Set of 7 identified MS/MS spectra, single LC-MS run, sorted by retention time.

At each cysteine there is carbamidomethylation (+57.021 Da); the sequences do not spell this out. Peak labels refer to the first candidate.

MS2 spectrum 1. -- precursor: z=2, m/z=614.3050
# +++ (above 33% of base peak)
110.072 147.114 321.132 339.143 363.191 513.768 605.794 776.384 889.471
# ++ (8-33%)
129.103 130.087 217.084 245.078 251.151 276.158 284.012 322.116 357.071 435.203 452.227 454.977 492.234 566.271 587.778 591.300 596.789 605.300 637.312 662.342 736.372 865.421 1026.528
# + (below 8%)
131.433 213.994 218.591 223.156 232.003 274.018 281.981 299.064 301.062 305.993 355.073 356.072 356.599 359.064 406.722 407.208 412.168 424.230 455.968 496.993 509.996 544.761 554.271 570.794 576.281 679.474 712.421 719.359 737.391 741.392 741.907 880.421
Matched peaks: 147.11 [y(1)+ +K], 276.16 [y(2)+ +E], 363.19 [y(3)+ +S], 492.23 [y(4)+ +E], 591.30 [y(5)+ +V], 662.34 [y(6)+ +A], 776.38 [y(7)+ +N], 889.47 [y(8)+ +L], 1026.53 [y(9)+ +H], 513.77 [y(9)++], 570.79 [y(10)++ +N], 339.14 [b(3)+ +SNH], 452.23 [b(4)+ +L], 566.27 [b(5)+ +N], 637.31 [b(6)+ +A], 736.37 [b(7)+ +V], 865.42 [b(8)+ +E], 129.10 [y(1)-H2O+], 130.09 [y(1)-NH3+], 321.13 [b(3)-H2O+], 322.12 [b(3)-NH3+], 435.20 [b(4)-NH3+], 719.36 [b(7)-NH3+], 424.23 [a(4)+], 605.30 [precursor-H2O++], 605.79 [precursor-NH3++], 217.08 [internal ES], 223.16 [internal HL-CO], 251.15 [internal HL], 110.07 [Imm-H]
Putative IDs:
- SNHLNAVESEK - secure, 99%
Modified residues: none
Order taken from the database: none

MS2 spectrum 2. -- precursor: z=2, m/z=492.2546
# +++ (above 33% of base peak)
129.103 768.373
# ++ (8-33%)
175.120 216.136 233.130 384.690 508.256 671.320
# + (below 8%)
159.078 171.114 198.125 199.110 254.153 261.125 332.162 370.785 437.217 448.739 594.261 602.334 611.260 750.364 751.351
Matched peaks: 175.12 [y(1)+ +R], 437.22 [y(3)+ +FD], 508.26 [y(4)+ +A], 671.32 [y(5)+ +Y], 768.37 [y(6)+ +P], 384.69 [y(6)++], 448.74 [y(7)++ +K], 216.14 [b(2)+ +SK], 750.36 [y(6)-H2O+], 751.35 [y(6)-NH3+], 198.13 [b(2)-H2O+], 199.11 [b(2)-NH3+], 233.13 [internal PY-CO], 261.13 [internal PY], 332.16 [internal PYA], 594.26 [internal PYAFD]
Putative IDs:
- SKPYAFDR - secure, 99%
Modified residues: none
Order taken from the database: F6-D7

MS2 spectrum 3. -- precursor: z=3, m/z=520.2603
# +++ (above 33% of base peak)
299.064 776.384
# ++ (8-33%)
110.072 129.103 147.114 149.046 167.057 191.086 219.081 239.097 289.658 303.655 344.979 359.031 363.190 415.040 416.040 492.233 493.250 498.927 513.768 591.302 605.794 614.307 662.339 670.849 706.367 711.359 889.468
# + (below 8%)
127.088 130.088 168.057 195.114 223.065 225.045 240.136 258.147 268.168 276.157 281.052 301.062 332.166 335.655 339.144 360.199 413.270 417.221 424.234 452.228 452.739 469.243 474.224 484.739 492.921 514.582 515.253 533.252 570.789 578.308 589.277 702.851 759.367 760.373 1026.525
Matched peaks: 147.11 [y(1)+ +K], 276.16 [y(2)+ +E], 363.19 [y(3)+ +S], 492.23 [y(4)+ +E], 591.30 [y(5)+ +V], 662.34 [y(6)+ +A], 776.38 [y(7)+ +N], 889.47 [y(8)+ +L], 1026.53 [y(9)+ +H], 513.77 [y(9)++], 570.79 [y(10)++ +N], 614.31 [y(11)++ +S], 670.85 [y(12)++ +L], 706.37 [y(13)++ +A], 219.08 [b(2)+ +M[Oxidation]A], 332.17 [b(3)+ +L], 335.66 [b(6)++ +SNH], 484.74 [b(9)++ +LNA], 129.10 [y(1)-H2O+], 130.09 [y(1)-NH3+], 258.15 [y(2)-H2O+], 474.22 [y(4)-H2O+], 605.79 [y(11)-NH3++], 268.17 [b(3)-CH4SO+], 469.24 [b(5)-CH4SO+], 191.09 [a(2)+], 498.93 [precursor-CH4SO+++], 514.58 [precursor-NH3+++], 339.14 [internal SNH], 452.23 [internal LSNH], 110.07 [Imm-H]
Putative IDs:
- M[Oxidation]ALSNHLNAVESEK - secure, 99%
Modified residues: oxidation on M1
Order taken from the database: none

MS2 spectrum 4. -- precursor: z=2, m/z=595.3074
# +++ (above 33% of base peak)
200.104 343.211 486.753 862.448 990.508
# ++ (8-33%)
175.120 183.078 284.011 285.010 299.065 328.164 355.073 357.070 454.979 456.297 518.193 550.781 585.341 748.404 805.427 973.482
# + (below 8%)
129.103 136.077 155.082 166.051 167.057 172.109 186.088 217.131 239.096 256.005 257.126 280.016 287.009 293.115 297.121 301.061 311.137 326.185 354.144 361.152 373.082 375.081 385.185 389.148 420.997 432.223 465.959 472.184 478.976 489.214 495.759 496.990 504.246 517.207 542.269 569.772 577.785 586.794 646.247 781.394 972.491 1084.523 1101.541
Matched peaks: 175.12 [y(1)+ +R], 343.21 [y(3)+ +PA], 456.30 [y(4)+ +I], 585.34 [y(5)+ +E], 748.40 [y(6)+ +Y], 805.43 [y(7)+ +G], 862.45 [y(8)+ +G], 990.51 [y(9)+ +Q], 495.76 [y(9)++], 200.10 [b(2)+ +AQ], 328.16 [b(3)+ +Q], 385.19 [b(4)+ +G], 326.19 [y(3)-NH3+], 972.49 [y(9)-H2O+], 973.48 [y(9)-NH3+], 486.75 [y(9)-H2O++], 1101.54 [y(10)-NH3+], 550.78 [y(10)-H2O++], 183.08 [b(2)-NH3+], 311.14 [b(3)-NH3+], 172.11 [a(2)+], 586.79 [precursor-NH3++], 186.09 [internal QG], 257.13 [internal QQ], 293.12 [internal YE], 136.08 [Imm-Y]
Putative IDs:
- AQQGGYEIPAR - secure, 99%
Modified residues: none
Order taken from the database: A1-Q2, P9-A10

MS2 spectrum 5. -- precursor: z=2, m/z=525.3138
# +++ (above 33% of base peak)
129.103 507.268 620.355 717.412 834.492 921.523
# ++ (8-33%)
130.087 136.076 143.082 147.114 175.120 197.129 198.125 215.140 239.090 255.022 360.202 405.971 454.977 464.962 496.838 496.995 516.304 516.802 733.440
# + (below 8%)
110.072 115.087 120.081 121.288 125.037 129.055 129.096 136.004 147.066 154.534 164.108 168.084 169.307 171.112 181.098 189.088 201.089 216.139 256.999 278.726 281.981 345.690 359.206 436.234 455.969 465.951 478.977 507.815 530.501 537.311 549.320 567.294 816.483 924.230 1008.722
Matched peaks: 175.12 [y(1)+ +R], 360.20 [y(3)+ +GQ], 507.27 [y(4)+ +F], 620.36 [y(5)+ +L], 733.44 [y(6)+ +L], 834.49 [y(7)+ +T], 921.52 [y(8)+ +S], 816.48 [y(7)-H2O+], 198.13 [b(2)-H2O+], 516.30 [precursor-H2O++], 516.80 [precursor-NH3++], 189.09 [internal ST], 197.13 [internal TL-H2O], 215.14 [internal TL], 120.08 [Imm-F]
Putative IDs:
- KSTLLFGQR - secure, 99%
Modified residues: none
Order taken from the database: G7-Q8

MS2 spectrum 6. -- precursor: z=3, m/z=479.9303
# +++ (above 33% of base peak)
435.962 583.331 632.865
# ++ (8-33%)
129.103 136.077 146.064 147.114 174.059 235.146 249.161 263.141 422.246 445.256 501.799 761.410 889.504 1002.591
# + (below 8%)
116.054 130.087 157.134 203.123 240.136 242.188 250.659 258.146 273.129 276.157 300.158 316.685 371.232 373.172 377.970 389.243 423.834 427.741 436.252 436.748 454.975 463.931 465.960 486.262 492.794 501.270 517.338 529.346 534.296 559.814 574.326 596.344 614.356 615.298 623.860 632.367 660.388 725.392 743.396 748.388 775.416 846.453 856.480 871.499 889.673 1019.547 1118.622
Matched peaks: 147.11 [y(1)+ +K], 276.16 [y(2)+ +E], 389.24 [y(3)+ +L], 517.34 [y(4)+ +K], 632.37 [y(5)+ +D], 316.69 [y(5)++], 761.41 [y(6)+ +E], 889.50 [y(7)+ +K], 445.26 [y(7)++], 1002.59 [y(8)+ +I], 501.80 [y(8)++], 583.33 [y(9)++ +Y], 632.87 [y(10)++ +V], 422.25 [y(10)+++], 174.06 [b(1)+ +[Acetyl]-M], 273.13 [b(2)+ +V], 129.10 [y(1)-H2O+], 130.09 [y(1)-NH3+], 258.15 [y(2)-H2O+], 371.23 [y(3)-H2O+], 250.66 [y(4)-NH3++], 614.36 [y(5)-H2O+], 743.40 [y(6)-H2O+], 871.50 [y(7)-H2O+], 436.25 [y(7)-H2O++], 436.75 [y(7)-NH3++], 492.79 [y(8)-H2O++], 574.33 [y(9)-H2O++], 623.86 [y(10)-H2O++], 146.06 [a(1)+], 235.15 [internal VY-CO], 242.19 [internal IK], 263.14 [internal VY], 373.17 [internal KED], 486.26 [internal IKED], 501.27 [internal KEDK], 534.30 [internal YIKE], 136.08 [Imm-Y]
Putative IDs:
- [Acetyl]-MVYIKEDKLEK - secure, 99%
Modified residues: acetylation on the N-terminus
Order taken from the database: none

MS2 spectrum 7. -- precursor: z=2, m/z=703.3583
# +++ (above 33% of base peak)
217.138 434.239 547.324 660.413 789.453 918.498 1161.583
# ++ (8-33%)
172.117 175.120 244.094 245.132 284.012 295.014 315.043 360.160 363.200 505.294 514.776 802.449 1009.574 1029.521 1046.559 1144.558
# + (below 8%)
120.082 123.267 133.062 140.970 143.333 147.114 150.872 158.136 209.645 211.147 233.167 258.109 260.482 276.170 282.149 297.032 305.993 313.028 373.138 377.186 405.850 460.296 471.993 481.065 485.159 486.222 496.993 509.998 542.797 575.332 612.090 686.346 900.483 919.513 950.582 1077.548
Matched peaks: 175.12 [y(1)+ +R], 276.17 [y(2)+ +T], 363.20 [y(3)+ +S], 434.24 [y(4)+ +A], 547.32 [y(5)+ +L], 660.41 [y(6)+ +L], 789.45 [y(7)+ +E], 918.50 [y(8)+ +E], 1046.56 [y(9)+ +Q], 1161.58 [y(10)+ +D], 245.13 [b(2)+ +ML], 360.16 [b(3)+ +D], 900.48 [y(8)-H2O+], 1029.52 [y(9)-NH3+], 514.78 [y(9)-H2O++], 1144.56 [y(10)-NH3+], 217.14 [a(2)+], 244.09 [internal DQ], 258.11 [internal QE], 373.14 [internal DQE], 486.22 [internal LDQE]
Putative IDs:
- MLDQEELLASTR - secure, 99%
Modified residues: none
Order taken from the database: M1-L2

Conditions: Organism of origin: Homo sapiens. Fragmented using HCD.